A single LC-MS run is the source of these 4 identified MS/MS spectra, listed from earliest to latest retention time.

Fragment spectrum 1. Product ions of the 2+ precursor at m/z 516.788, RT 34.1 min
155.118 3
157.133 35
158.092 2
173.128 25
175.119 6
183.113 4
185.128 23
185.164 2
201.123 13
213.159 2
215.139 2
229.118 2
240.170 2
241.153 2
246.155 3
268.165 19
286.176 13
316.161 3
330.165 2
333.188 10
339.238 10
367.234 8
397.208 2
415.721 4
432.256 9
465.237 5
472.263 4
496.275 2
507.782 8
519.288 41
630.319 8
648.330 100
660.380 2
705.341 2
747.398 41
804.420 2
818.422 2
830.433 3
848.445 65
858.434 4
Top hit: ALTVESVSAR
Estimated confidence: 99%
Formula: C43H77N13O16; Calculated monoisotopic mass: 1031.5611 Da; From protein: Zinc finger protein 843 (ZNF843, Q8N446); Protein positions: 7-16; Order not shown by the fragments: A1-L2
Assigned peaks:
- y1+, 175.119
- y2+, 246.155
- y3+, 333.188
- y4+, 432.256
- y5+, 519.288
- y6+, 648.330
- y7+, 747.398
- y8+, 848.445
- b2+, 185.128
- b3+, 286.176
- y1-NH3+, 158.092
- y3-NH3+, 316.161
- y6-H2O+, 630.319
- y8-H2O+, 830.433
- y8-H2O++, 415.721
- y9-H2O++, 472.263
- b3-H2O+, 268.165
- b4-H2O+, 367.234
- b5-H2O+, 496.275
- a2+, 157.133
- parent-H2O++, 507.782
- int(TV-CO), 173.128
- int(TV-H2O), 183.113
- int(TV), 201.123
- int(LT), 215.139
- int(VE), 229.118
- int(TVE), 330.165

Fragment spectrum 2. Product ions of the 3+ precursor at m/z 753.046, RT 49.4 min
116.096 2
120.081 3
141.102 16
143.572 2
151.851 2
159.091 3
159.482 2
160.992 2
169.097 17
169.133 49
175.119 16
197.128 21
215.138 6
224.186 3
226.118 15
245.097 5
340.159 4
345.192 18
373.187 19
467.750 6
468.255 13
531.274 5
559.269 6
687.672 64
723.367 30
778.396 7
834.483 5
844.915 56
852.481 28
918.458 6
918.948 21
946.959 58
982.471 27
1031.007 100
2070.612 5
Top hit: PVPAGFWGPVEADRPPANSHR
Estimated confidence: 90%
Formula: C102H149N31O28; Calculated monoisotopic mass: 2256.1188 Da; From protein: Zinc finger protein 843 (ZNF843, Q8N446); Protein positions: 120-140; Order not shown by the fragments: P1-V2, W7-G8, P9-D13, P15-H20
Assigned peaks:
- y1+, 175.119
- y7+, 778.396
- y8++, 467.750
- y13++, 723.367
- y15++, 844.915
- y16++, 918.458
- y17++, 946.959
- y18++, 982.471
- y19++, 1031.007
- y19+++, 687.672
- b2+, 197.128
- a2+, 169.133
- int(PA-CO), 141.102
- int(PA), 169.097
- int(PAG), 226.118
- int(PAGF), 373.187
- int(PAGFW), 559.269
- Imm-F, 120.081
- Imm-W, 159.091

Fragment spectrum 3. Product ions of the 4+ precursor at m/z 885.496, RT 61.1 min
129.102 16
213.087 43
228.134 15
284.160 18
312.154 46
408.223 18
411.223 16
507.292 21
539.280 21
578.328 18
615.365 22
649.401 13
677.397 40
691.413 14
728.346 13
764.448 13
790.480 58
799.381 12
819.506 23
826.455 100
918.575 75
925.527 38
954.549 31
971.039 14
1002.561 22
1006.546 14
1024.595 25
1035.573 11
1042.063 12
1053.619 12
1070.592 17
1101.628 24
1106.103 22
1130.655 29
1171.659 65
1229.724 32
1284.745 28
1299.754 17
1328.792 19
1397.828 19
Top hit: KLPPNVVAVPDVVQAAEDADILIFVVPHQFIGK
Estimated confidence: 90%
Formula: C166H264N40O45; Calculated monoisotopic mass: 3537.9599 Da; From protein: Glycerol-3-phosphate dehydrogenase [NAD(+)], cytoplasmic (GPD1, P21695); Protein positions: 68-100; Order not shown by the fragments: K1-V6, V7-A8, P10-D11, A16-I21, P27-K33
Assigned peaks:
- y7+, 826.455
- y8+, 925.527
- y9+, 1024.595
- y10+, 1171.659
- y11+, 1284.745
- y12+, 1397.828
- y18++, 1006.546
- y19++, 1042.063
- b6+, 649.401
- b8+, 819.506
- b9+, 918.575
- b11+, 1130.655
- b12+, 1229.724
- b12++, 615.365
- b13+, 1328.792
- b15++, 764.448
- y1-H2O+, 129.102
- int(PD), 213.087
- int(VQ), 228.134
- int(VPD), 312.154
- int(PPNV), 408.223
- int(VPDV), 411.223
- int(PPNVV), 507.292
- int(PDVVQ), 539.280
- int(PPNVVA), 578.328

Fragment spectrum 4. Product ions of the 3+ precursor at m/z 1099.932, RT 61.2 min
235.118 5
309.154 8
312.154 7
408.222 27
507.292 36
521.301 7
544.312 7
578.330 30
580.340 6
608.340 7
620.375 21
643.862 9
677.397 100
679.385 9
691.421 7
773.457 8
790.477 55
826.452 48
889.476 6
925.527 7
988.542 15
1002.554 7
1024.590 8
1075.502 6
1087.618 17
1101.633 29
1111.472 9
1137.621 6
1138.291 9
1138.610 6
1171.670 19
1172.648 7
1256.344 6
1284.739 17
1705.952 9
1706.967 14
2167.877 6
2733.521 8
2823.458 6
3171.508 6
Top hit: PPNVVAVPDVVQAAEDADILIFVVPHQFIGK
Estimated confidence: 90%
Formula: C154H241N37O43; Calculated monoisotopic mass: 3296.7809 Da; From protein: Glycerol-3-phosphate dehydrogenase [NAD(+)], cytoplasmic (GPD1, P21695); Protein positions: 70-100; Order not shown by the fragments: P1-N3, P8-D9, Q12-L20, P25-K31
Assigned peaks:
- y7+, 826.452
- y8+, 925.527
- y9+, 1024.590
- y10+, 1171.670
- y11+, 1284.739
- b3+, 309.154
- b4+, 408.222
- b5+, 507.292
- b6+, 578.330
- b7+, 677.397
- b9+, 889.476
- b10+, 988.542
- b11+, 1087.618
- int(PH), 235.118
- int(VPD), 312.154
- int(PNVVAV), 580.340

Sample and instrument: The material is from Homo sapiens. Acquired with HCD fragmentation.